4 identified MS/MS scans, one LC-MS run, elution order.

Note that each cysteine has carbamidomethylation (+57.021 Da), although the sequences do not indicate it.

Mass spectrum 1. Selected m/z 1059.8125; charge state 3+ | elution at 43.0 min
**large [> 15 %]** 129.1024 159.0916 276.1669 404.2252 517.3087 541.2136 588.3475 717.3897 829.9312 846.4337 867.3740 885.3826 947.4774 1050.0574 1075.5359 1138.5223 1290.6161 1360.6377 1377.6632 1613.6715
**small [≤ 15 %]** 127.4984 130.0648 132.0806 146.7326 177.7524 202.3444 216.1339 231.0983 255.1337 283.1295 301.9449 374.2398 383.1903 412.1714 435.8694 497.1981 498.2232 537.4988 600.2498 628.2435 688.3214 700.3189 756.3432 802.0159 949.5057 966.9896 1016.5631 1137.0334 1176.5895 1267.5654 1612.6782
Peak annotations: imm. W (159.0916) | internal-SK (216.1339) | internal-TE (231.0983) | y2 (276.1669) | internal-EPGV (383.1903) | y3 (404.2252) | internal-PGVED (498.2232) | y4 (517.3087) | y5 (588.3475) | y6 (717.3897) | y7 (846.4337) | y8 (947.4774) | y9 (1075.5359) | y10 (1176.5895) | y11 (1290.6161) | y12-NH3 (1360.6377) | y12 (1377.6632)
Candidates, best first: {"(+42.01)-EIEESKEPGVEDTEWSNTQTEEAIQTR": "85%"}
Observed mass: 3176.416 Da

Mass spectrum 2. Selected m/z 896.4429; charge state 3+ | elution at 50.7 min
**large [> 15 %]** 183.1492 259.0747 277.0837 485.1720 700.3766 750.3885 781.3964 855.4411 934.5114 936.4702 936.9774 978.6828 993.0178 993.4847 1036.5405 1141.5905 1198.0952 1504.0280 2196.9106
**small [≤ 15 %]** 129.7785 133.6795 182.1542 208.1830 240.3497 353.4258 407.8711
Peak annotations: b2-H2O (259.0747) | b2 (277.0837) | b4-H2O (485.1720) | y6 (750.3885) | y15 2+ (781.3964) | y8 (934.5114) | y17 2+ (936.4702) | y17 2+ isotope (936.9774) | y18 2+ (993.0178) | y19 2+ (1036.5405) | y21 2+ (1141.5905)
Candidates, best first: {"EM(+15.99)EPISIYFSQGGQAVAIGQFKDR": "90%"}
Observed mass: 2686.307 Da

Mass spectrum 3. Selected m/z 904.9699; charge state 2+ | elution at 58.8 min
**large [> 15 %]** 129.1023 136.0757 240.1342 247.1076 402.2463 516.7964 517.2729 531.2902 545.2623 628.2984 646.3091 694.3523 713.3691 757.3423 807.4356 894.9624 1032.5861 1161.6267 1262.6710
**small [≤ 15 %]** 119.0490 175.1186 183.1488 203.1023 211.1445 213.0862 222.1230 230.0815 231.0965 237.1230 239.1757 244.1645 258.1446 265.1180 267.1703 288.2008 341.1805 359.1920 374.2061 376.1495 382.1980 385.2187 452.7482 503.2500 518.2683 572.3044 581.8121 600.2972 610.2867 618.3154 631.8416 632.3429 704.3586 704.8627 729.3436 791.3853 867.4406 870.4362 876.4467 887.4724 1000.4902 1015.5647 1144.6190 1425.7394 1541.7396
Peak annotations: imm. Y (136.0757) | y1 (175.1186) | internal-PL-CO (183.1488) | internal-TE-CO (203.1023) | internal-PL (211.1445) | internal-TE-H2O (213.0862) | internal-TE (231.0965) | internal-YT-CO (237.1230) | internal-EK-H2O (240.1342) | internal-YT-H2O (247.1076) | internal-EK (258.1446) | internal-YT (265.1180) | y2 (288.2008) | internal-TEK-H2O (341.1805) | internal-TEK (359.1920) | internal-PLY (374.2061) | y3-NH3 (385.2187) | y3 (402.2463) | y7 2+ (452.7482) | internal-PLYE (503.2500) | y8 2+ (516.7964) | y4 (531.2902) | y10 2+ (631.8416) | y10 2+ isotope (632.3429) | y5 (694.3523) | b11 2+ (704.3586) | y11-NH3 2+ (704.8627) | y11 2+ (713.3691) | y6 (807.4356) | y8-NH3 (1015.5647) | y8 (1032.5861) | y9 (1161.6267) | y10 (1262.6710) | y11 (1425.7394)
Candidates, best first: {"(+42.01)-LLDYTEKPLYENLR": "90%"}
Observed mass: 1807.925 Da

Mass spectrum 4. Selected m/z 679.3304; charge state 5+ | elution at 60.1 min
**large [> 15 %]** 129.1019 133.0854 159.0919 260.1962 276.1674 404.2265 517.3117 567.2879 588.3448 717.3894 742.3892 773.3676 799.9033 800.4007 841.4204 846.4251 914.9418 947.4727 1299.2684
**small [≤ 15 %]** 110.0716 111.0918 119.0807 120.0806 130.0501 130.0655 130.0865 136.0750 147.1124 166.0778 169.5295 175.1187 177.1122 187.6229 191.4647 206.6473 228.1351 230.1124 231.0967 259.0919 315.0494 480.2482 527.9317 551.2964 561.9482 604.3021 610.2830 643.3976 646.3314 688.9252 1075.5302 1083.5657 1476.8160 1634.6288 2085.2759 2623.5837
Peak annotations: b2 2+ (129.1019) | imm. W (159.0919) | y1 (175.1187) | internal-TQ (230.1124) | internal-TE (231.0967) | internal-EE (259.0919) | y2 (276.1674) | y3 (404.2265) | y4 (517.3117) | b9 2+ (551.2964) | b15 3+ (567.2879) | y5 (588.3448) | y6 (717.3894) | b13 2+ (742.3892) | y13-H2O 2+ (773.3676) | b14 2+ (799.9033) | b14 2+ isotope (800.4007) | b15-H2O 2+ (841.4204) | y7 (846.4251) | b16 2+ (914.9418) | y8 (947.4727) | y9 (1075.5302) | b9-H2O (1083.5657)
Candidates, best first: {"KKEIEESKEPGVEDTEWSNTQTEEAIQTR isolated at M+1": "90%"}
Observed mass: 3391.616 Da (M+1 peak)

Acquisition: Source organism: Homo sapiens. Proteins were digested with trypsin. Dissociation method: HCD.